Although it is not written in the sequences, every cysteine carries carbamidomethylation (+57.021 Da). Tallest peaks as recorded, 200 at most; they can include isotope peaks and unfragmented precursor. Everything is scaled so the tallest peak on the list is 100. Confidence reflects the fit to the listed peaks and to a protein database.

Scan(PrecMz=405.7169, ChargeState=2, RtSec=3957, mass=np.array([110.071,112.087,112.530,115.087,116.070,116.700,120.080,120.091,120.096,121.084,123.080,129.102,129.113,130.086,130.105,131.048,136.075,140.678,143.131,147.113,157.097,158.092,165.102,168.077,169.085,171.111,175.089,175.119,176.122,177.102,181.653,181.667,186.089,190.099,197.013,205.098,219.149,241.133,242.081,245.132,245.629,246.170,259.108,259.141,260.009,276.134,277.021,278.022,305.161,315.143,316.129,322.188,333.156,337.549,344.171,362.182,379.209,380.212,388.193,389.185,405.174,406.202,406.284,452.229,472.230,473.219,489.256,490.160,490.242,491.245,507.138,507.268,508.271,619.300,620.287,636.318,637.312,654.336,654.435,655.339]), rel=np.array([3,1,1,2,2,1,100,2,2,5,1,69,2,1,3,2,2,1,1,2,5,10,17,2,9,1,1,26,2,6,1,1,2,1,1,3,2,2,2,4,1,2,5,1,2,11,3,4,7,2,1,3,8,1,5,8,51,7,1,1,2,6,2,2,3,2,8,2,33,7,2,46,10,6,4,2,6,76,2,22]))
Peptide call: GVFQGFR
How sure: 0.99
Mods: none
Precursor error: +1.0 ppm
Explained intensity: 81%
Bonds covered: 5 of 6
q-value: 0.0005
Source protein: Haloalkane dehalogenase 3 (dhaA, P9WMR9)
Residues: 150-156
Protein's organism: Mycobacterium tuberculosis
Neutral mass: 809.419 Da
Order not fixed by the main ion series: G1-V2
Assigned peaks:
175.12 → y1
322.19 → y2
379.21 → y3
507.27 → y4
654.34 → y5
157.10 → b2
636.32 → b6
158.09 → y1-NH3
305.16 → y2-NH3
362.18 → y3-NH3
489.26 → y4-H2O
490.24 → y4-NH3
637.31 → y5-NH3
129.10 → a2
177.10 → internal GF-CO
186.09 → internal QG
205.10 → internal GF
276.13 → internal FQ
333.16 → internal FQG
112.09 → immonium R-NH3
120.08 → immonium F
129.11 → immonium R
121.08 → immonium F M+1
130.11 → a2 M+1
176.12 → y1 M+1
380.21 → y3 M+1
491.25 → y4-NH3 M+1
508.27 → y4 M+1
655.34 → y5 M+1

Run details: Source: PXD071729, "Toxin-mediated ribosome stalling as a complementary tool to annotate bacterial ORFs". Origin (species): Mycobacterium tuberculosis H37Rv. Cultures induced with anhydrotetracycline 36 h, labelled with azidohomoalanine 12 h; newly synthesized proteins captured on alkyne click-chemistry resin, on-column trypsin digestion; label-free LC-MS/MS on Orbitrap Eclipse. The digestion used trypsin. The data come from Orbitrap Eclipse.